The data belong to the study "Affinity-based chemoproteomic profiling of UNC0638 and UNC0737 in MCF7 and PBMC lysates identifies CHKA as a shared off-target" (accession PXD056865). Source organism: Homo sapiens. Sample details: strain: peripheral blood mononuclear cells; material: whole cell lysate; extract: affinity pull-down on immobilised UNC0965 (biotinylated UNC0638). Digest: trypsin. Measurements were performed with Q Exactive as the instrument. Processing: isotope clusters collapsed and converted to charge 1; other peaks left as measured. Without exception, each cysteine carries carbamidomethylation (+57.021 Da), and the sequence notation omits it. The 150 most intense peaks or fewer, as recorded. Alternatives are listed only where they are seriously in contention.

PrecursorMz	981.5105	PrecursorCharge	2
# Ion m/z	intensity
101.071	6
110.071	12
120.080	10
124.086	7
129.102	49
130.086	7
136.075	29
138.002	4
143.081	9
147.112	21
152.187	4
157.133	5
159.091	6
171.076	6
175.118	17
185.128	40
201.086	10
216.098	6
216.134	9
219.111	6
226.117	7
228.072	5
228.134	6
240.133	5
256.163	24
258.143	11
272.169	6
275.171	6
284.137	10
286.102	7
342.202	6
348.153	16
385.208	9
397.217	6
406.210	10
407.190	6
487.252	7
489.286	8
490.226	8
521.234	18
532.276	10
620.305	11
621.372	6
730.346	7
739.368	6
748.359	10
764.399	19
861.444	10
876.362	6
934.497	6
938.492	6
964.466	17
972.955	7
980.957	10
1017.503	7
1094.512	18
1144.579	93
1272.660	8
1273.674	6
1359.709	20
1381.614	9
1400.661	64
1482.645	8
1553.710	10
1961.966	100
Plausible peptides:
1. LAAEFASKPWIQVDMQK, probability 99%
Precursor error: -0.8 ppm
Explained intensity: 45%
Bonds covered: 14 of 16
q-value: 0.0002
Source protein: Coagulation factor V (F5, P12259)
Residues: 1953-1969
Taxon: Homo sapiens
Measured neutral mass: 1961.006 Da
Order taken from the database: L1-A2, P9-W10
Ions assigned:
ion	m/z
y9	1144.579
y1-H2O	129.102
b2	185.128
b3	256.163
y1	147.112
y11	1359.709
y4	521.234
int AEF	348.153
y5	620.305
y2-NH3	258.143
immonium F	120.080
y6	748.359
b5	532.276
y7	861.444
y3	406.210
b4	385.208
y10	1272.660
y1-NH3	130.086
y6-H2O	730.346
y10 13C	1273.674
immonium Q	101.071
immonium W	159.091
y2	275.171
a2	157.133